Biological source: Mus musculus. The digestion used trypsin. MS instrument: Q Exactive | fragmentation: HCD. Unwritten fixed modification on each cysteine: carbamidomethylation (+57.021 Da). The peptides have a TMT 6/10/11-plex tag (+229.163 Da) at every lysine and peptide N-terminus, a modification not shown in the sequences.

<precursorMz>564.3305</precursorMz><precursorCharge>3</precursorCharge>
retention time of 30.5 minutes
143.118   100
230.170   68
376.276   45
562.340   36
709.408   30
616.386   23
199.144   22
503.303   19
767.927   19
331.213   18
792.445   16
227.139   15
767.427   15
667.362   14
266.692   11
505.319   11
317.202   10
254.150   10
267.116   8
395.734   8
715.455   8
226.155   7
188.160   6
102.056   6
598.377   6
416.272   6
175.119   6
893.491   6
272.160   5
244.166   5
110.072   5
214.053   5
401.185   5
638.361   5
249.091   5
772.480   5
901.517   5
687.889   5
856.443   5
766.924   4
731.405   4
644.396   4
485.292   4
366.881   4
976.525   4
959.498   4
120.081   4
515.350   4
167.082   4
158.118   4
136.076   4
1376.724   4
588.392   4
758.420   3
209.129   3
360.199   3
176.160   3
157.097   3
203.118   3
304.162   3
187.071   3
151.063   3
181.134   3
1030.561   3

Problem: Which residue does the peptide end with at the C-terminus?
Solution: Lysine (K).

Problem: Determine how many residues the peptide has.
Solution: Residues: 11.

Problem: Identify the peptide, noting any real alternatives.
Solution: SVSLVGEEERK (prob. 99%)

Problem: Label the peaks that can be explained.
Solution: 102.056 = immonium E, 230.170 = intact tag, 266.692 = y2(2+), 317.202 = b1, 331.213 = y3(2+), 376.276 = y1, 395.734 = y4(2+), 416.272 = b2, 485.292 = b3-H2O, 503.303 = b3, 515.350 = y2-NH3, 588.392 = a4, 598.377 = b4-H2O, 616.386 = b4, 638.361 = y9(2+), 644.396 = y3-NH3, 687.889 = y10(2+), 715.455 = b5, 772.480 = b6, 901.517 = b7, 959.498 = y6-NH3, 976.525 = y6, 1030.561 = b8

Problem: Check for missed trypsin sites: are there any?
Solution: n = 1; after R10.

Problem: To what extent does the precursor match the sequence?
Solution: Calc. m/z 564.3295, error +1.8 ppm.

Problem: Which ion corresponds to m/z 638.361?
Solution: The signal at m/z 638.361 is annotated y9(2+): the last 9 residues (SLVGEEERK), charge 2+.